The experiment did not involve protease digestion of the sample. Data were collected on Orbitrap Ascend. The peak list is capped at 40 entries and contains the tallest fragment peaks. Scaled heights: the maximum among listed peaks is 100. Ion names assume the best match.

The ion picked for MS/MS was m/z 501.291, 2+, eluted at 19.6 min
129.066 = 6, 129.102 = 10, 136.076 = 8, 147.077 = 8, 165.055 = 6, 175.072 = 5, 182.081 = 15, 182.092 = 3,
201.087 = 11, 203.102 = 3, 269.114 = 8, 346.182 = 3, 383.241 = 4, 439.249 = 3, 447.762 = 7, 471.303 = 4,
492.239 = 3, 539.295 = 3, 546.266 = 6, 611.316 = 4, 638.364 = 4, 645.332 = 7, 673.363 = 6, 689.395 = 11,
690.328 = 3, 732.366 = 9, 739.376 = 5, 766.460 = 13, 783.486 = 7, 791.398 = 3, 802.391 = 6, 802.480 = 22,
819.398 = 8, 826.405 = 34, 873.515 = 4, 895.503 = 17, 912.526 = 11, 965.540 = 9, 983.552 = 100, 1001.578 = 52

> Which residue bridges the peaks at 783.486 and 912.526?
The observed gap, 129.040, agrees with the residue mass of glutamate (E), 129.043.

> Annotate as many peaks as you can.
689.395 -> y6; 802.480 -> y7 +L; 873.515 -> y8 +A; 783.486 -> b7; 912.526 -> b8 +E; 201.087 -> y2-H2O; 182.092 -> b2-H2O; 539.295 -> b5-NH3; 638.364 -> b6-NH3; 766.460 -> b7-NH3; 383.241 -> b7-H2O++; 895.503 -> b8-NH3; 447.762 -> b8-H2O++; 1001.578 -> precursor; 471.303 -> internal SRVK

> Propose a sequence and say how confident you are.
- QALSRVKEA | 0.99
Probably mixed in: SSSQRVSSY, charge 2, m/z 500.74; its peaks: 175.072 -> b2; 182.081 -> y1; 269.114 -> y2; 546.266 -> b5; 611.316 -> y5; 645.332 -> b6; 732.366 -> b7; 739.376 -> y6; 819.398 -> b8; 826.405 -> y7